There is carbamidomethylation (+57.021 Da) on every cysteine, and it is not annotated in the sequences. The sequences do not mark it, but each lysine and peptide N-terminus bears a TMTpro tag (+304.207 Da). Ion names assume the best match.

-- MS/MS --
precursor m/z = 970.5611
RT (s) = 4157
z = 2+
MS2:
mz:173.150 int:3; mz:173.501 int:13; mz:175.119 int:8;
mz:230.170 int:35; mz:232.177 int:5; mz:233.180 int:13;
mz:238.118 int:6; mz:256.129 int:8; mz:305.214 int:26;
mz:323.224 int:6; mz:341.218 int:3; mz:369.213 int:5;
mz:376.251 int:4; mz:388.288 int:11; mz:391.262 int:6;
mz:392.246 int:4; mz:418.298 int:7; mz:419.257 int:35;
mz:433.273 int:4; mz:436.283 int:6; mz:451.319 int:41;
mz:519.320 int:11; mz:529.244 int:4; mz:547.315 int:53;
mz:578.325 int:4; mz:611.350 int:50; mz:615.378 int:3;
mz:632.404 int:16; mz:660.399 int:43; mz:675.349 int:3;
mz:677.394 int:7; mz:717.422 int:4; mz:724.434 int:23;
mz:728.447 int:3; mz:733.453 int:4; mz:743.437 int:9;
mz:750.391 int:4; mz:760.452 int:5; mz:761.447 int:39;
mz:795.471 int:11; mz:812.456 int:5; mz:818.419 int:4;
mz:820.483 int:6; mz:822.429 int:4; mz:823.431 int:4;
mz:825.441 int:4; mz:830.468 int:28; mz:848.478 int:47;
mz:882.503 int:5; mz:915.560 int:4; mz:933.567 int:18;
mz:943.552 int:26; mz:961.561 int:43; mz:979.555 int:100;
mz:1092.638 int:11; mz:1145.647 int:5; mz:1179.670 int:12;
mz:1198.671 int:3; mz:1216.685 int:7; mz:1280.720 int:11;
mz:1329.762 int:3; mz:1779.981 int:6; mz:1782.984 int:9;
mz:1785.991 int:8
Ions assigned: y6 (979.555); b2 (547.315); y2 (611.350); b5 (848.478); b3 (660.399); b6 (961.561); y1 (451.319); b4 (761.447); b1 (419.257); b5-H2O (830.468); b6-H2O (943.552); tag ion (305.214); y3 (724.434); a6 (933.567); a3 (632.404); y8 (1179.670); y4 (795.471); y7 (1092.638); y9 (1280.720); a2 (519.320); b4-H2O (743.437); int(PSA) (256.129); b9 (1216.685); a5 (820.483); a1 (391.262); int(PSA-H2O) (238.118); int(LPSA) (369.213); b8 (1145.647); y5 (882.503); a4 (733.453); int(PSAIC) (529.244); b9-H2O (1198.671); b10 (1329.762)
Candidate peptides:
* NQLTSLPSAICK - confident, 99%
Molecular formula: C72[13C]14H148N18[15N]4O25S
Calculated mass: 1939.1058 Da
Explained intensity: 78%
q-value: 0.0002
Protein match: Protein flightless-1 homolog (Flii, Q5RKI5)
Residues: 279-290

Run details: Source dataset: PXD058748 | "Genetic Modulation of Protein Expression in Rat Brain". The sample was taken from Rattus norvegicus. Digestion protease: trypsin. Precursors were fragmented using HCD; instrument: Orbitrap Fusion.